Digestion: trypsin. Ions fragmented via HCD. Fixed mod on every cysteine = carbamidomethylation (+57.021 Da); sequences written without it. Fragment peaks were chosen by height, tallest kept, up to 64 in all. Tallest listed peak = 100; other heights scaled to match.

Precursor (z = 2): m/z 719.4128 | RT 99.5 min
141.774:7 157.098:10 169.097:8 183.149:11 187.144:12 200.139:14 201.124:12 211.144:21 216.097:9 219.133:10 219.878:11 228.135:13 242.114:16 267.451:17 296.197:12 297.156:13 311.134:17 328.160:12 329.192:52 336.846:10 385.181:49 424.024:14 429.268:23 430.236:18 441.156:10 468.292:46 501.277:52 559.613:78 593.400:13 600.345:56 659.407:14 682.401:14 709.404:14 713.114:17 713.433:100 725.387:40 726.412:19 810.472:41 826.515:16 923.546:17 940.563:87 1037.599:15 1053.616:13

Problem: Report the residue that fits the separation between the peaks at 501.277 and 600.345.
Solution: Observed difference: 99.068. Matching residue: valine (V). Residue mass: 99.068.

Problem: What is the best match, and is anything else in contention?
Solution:
#1 [Carbamyl]-LGNGINIIVATPGR 99%

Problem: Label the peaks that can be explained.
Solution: y3 329.192 | y4 430.236 | y5 501.277 | y6 600.345 | y7 713.433 | y8 826.515 | y9 940.563 | b1 157.098 | b3 328.160 | b4 385.181 | b7 725.387 | y9-NH3 923.546 | b3-NH3 311.134 | IN-CO internal 200.139 | IN internal 228.135

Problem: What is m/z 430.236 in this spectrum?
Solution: The identity of the m/z 430.236 peak is y4: the last 4 residues (TPGR), charge 1+.

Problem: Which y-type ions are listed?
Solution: y3, y4, y5, y6, y7, y8 and y9.